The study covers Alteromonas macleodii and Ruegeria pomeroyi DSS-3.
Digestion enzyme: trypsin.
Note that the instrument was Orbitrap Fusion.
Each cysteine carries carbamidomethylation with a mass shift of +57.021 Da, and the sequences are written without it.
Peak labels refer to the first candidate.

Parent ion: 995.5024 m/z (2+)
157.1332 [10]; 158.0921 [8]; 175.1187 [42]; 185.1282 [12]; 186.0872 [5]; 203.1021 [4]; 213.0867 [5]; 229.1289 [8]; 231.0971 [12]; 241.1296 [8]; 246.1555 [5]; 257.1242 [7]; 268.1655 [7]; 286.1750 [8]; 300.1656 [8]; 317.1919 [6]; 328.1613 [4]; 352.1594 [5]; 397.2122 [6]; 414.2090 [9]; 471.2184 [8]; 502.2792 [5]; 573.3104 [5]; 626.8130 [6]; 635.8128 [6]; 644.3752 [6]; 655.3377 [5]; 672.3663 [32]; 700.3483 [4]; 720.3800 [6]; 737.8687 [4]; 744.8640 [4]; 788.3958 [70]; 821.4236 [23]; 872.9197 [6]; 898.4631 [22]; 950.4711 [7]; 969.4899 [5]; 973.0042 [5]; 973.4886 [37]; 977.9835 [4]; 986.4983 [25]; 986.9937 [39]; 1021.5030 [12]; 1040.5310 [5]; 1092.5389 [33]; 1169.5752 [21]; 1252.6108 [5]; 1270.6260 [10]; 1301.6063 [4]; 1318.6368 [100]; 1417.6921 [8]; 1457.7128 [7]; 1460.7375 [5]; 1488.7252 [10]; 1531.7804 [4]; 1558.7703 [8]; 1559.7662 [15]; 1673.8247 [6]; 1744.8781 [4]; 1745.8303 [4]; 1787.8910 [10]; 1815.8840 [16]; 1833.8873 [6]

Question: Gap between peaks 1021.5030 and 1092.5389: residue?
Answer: For a gap of 71.0359, the match is alanine (A), with residue mass 71.0371.

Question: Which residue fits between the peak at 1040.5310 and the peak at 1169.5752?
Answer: That is a gap of 129.0442, so it matches glutamate (E) (residue mass 129.0426).

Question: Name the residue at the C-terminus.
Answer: Arginine, symbol R.

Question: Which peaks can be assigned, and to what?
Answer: 175.12 (y(1) +R), 246.16 (y(2) +A), 317.19 (y(3) +A), 573.31 (y(6) +AAN), 720.38 (y(7) +F), 821.42 (y(8) +T), 950.47 (y(9) +E), 1021.50 (y(10) +A), 1092.54 (y(11) +A), 1318.64 (y(13) +PE), 737.87 (y(14)++ +R), 788.40 (y(15)++ +T), 185.13 (b(2) +AL), 286.18 (b(3) +T), 672.37 (b(6) +ETR), 898.46 (b(8) +PE), 969.49 (b(9) +A), 1040.53 (b(10) +A), 1169.58 (b(11) +E), 1270.63 (b(12) +T), 635.81 (b(12)++), 1417.69 (b(13) +F), 1488.73 (b(14) +A), 744.86 (b(14)++), 1559.77 (b(15) +A), 1673.82 (b(16) +N), 872.92 (b(17)++ +A), 1815.88 (b(18) +A), 158.09 (y(1)-NH3), 229.13 (y(2)-NH3), 300.17 (y(3)-NH3), 414.21 (y(4)-NH3), 1301.61 (y(13)-NH3), 1457.71 (y(14)-NH3), 1558.77 (y(15)-NH3), 268.17 (b(3)-H2O), 397.21 (b(4)-H2O), 655.34 (b(6)-NH3), 1252.61 (b(12)-H2O), 626.81 (b(12)-H2O++), 700.35 (b(13)-H2O++), 157.13 (a(2)), 644.38 (a(6)), 1460.74 (a(14)), 1531.78 (a(15)), 1787.89 (a(18)), 986.50 (prec-H2O++), 986.99 (prec-NH3++), 186.09 (internal-AN), 203.10 (internal-TE-CO), 213.09 (internal-TE-H2O), 231.10 (internal-TE), 257.12 (internal-AAN), 328.16 (internal-AANA)

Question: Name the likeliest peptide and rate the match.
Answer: ALTETRPEAAETFAANAAR (confidence 99%)